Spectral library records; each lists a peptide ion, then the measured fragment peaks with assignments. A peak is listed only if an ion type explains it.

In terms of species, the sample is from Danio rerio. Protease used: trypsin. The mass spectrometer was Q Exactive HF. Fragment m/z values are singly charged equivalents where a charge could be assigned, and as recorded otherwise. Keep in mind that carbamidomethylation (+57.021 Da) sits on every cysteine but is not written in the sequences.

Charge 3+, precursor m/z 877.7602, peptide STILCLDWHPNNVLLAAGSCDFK
- (187.14, 540) [int(TI-CO)]
- (189.09, 2058) [b2]
- (199.18, 1074) [int(IL-CO)]
- (215.14, 598) [int(TI)]
- (227.17, 815) [int(IL)]
- (274.12, 893) [int(LC)]
- (284.16, 9999) [b3-H2O]
- (294.18, 2607) [y2]
- (324.15, 995) [int(WH)]
- (387.21, 633) [int(ILC)]
- (387.26, 734) [a4]
- (389.15, 738) [int(CLD)]
- (409.21, 605) [y3]
- (415.25, 1167) [b4]
- (439.17, 714) [int(DWH)]
- (569.25, 965) [y4]
- (656.27, 899) [y5]
- (713.29, 6015) [y6]
- (753.37, 573) [y14(2+)]
- (784.33, 6528) [y7]
- (812.90, 586) [y15-H2O(2+)]
- (821.90, 788) [y15(2+)]
- (855.37, 8969) [y8]
- (968.45, 6933) [y9]
- (1081.53, 5849) [y10]
- (1100.50, 648) [y19-NH3(2+)]
- (1126.54, 657) [b9]
- (1165.56, 1937) [y20(2+)]
- (1180.60, 507) [y11]
- (1505.75, 5288) [y14]
- (1506.74, 6552) [y14 iso1]
- (1550.75, 1760) [b13]
- (1828.88, 2115) [y16]
- (1943.90, 1993) [y17]
- (2056.98, 2863) [y18]
- (2217.03, 5683) [y19]
P(correct): 0.99

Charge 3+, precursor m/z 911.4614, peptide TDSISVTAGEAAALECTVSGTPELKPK
- (201.12, 1385) [int(SI)]
- (217.08, 2753) [b2]
- (244.17, 2393) [y2]
- (286.10, 3445) [b3-H2O]
- (304.11, 3592) [b3]
- (372.26, 992) [y3]
- (399.19, 1035) [b4-H2O]
- (711.44, 2275) [y6]
- (869.50, 1812) [y8]
- (956.55, 2183) [y9]
- (1015.02, 1646) [y20(2+)]
- (1055.62, 1064) [y10]
- (1158.61, 2993) [y23(2+)]
- (1316.69, 5184) [y12]
- (1445.72, 4682) [y13]
- (1558.80, 3428) [y14]
- (1629.84, 1072) [y15]
- (1700.89, 841) [y16]
- (1957.98, 2987) [y19]
- (2130.09, 9999) [y21]
- (2229.12, 1694) [y22]
- (2316.18, 4016) [y23]
P(correct): 0.99

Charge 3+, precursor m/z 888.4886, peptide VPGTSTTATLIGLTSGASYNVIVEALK
- (197.13, 614) [b2]
- (215.14, 509) [int(TL)]
- (216.10, 372) [int(SGA)]
- (254.15, 1315) [b3]
- (260.20, 742) [y2]
- (272.16, 691) [int(GLT)]
- (331.23, 827) [y3]
- (460.28, 1577) [y4]
- (559.35, 1843) [y5]
- (672.43, 2317) [y6]
- (771.50, 739) [y7]
- (798.41, 1232) [b9-H2O]
- (802.45, 408) [y16-H2O(2+)]
- (816.41, 1202) [b9]
- (885.55, 2005) [y8]
- (911.48, 3764) [b10-H2O]
- (929.50, 7045) [b10]
- (1042.58, 3916) [b11]
- (1048.60, 3515) [y9]
- (1081.59, 749) [b12-H2O]
- (1099.61, 9999) [b12]
- (1135.64, 7245) [y10]
- (1206.66, 3266) [y11]
- (1212.68, 452) [b13]
- (1263.70, 6928) [y12]
- (1313.73, 3161) [b14]
- (1332.70, 441) [y13-H2O]
- (1350.73, 7304) [y13]
- (1451.79, 1822) [y14]
- (1621.87, 437) [y16]
P(correct): 0.98

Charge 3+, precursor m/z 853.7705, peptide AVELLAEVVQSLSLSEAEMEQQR
- (300.16, 2336) [b3]
- (413.24, 3778) [b4]
- (560.28, 3212) [y4]
- (726.40, 2895) [b7]
- (820.35, 4718) [y6]
- (825.46, 2892) [b8]
- (891.40, 7504) [y7]
- (1020.44, 3034) [y8]
- (1107.46, 9999) [y9]
- (1220.54, 3497) [y10]
- (1307.60, 3494) [y11]
P(correct): 0.98